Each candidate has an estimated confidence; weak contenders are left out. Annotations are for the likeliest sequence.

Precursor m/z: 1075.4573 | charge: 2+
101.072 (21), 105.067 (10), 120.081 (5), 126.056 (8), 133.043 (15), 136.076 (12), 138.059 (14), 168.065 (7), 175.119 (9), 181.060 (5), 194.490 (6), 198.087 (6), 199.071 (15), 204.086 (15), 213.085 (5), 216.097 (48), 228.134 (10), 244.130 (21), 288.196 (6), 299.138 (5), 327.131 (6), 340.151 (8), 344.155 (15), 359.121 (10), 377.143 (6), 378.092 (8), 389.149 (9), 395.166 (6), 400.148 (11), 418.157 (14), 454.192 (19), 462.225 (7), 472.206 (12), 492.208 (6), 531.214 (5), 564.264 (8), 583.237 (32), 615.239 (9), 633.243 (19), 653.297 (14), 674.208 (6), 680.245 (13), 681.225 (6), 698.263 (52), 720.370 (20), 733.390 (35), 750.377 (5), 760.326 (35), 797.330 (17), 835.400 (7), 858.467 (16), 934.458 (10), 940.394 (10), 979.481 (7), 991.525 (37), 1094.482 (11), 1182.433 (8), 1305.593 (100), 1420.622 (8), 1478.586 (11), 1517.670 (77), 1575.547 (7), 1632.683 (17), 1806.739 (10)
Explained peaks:
* 564.264 = y(5)
* 720.370 = y(6)
* 835.400 = y(7)
* 934.458 = y(8)
* 1094.482 = y(9)
* 1305.593 = y(11)
* 653.297 = y(11)++
* 1420.622 = y(12)
* 1517.670 = y(13)
* 1632.683 = y(14)
* 1806.739 = y(16)
* 216.097 = b(2)
* 344.155 = b(3)
* 633.243 = b(6)
* 198.087 = b(2)-H2O
* 199.071 = b(2)-NH3
* 327.131 = b(3)-NH3
* 615.239 = b(6)-H2O
* 213.085 = int DP
* 418.157 = int QSSD
* 101.072 = Q immonium
* 133.043 = C(cam) immonium
* 136.076 = Y immonium
ID: SQQSSDPDPNC(cam)VDRPVEGY
Assignment confidence: 99%
Formula: C87H132N26O36S | Error: -0.8 ppm | Share of listed intensity explained: 47% | From protein: Lactotransferrin (LTF, P02788) | Organism: Homo sapiens | Termini: one end was not made by the enzyme

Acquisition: Sample: Homo sapiens. The study asks whether the salivary proteome differs between Parkinson's disease patients and age- and sex-matched healthy controls, as a potential source of biomarkers. Saliva from 24 patients and 15 controls was analysed by label-free LC-MS/MS, and upstream regulators were predicted. Experimental condition: material: saliva. Peptides were generated by digestion with trypsin. Spectra were acquired on Q Exactive.